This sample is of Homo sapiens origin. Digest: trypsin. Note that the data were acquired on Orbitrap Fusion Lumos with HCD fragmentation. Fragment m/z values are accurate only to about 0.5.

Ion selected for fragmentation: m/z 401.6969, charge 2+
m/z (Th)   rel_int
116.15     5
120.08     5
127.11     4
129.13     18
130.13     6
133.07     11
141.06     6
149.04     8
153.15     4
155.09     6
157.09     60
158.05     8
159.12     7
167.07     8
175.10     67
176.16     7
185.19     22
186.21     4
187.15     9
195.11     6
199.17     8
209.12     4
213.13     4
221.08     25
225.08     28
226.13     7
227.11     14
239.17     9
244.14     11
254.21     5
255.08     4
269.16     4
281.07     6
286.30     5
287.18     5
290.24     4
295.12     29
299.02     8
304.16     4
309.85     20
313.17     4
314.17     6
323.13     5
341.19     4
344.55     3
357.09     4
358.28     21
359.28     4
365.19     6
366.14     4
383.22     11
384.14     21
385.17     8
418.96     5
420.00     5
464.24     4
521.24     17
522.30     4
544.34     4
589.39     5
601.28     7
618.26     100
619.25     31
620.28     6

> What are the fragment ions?
618.26 = y6, 175.10 = y1, 157.09 = a2, 619.25 = y6 M+1, 185.19 = b2, 358.28 = y7^2, 309.85 = y6^2, 521.24 = y5, 244.14 = y2-H2O, 167.07 = b2-H2O, 601.28 = y6-NH3, 365.19 = y3, 254.21 = a3, 522.30 = y5 M+1, 464.24 = y4

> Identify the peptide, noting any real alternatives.
  SPPGVCSR (secure)

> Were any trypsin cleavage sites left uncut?
None present.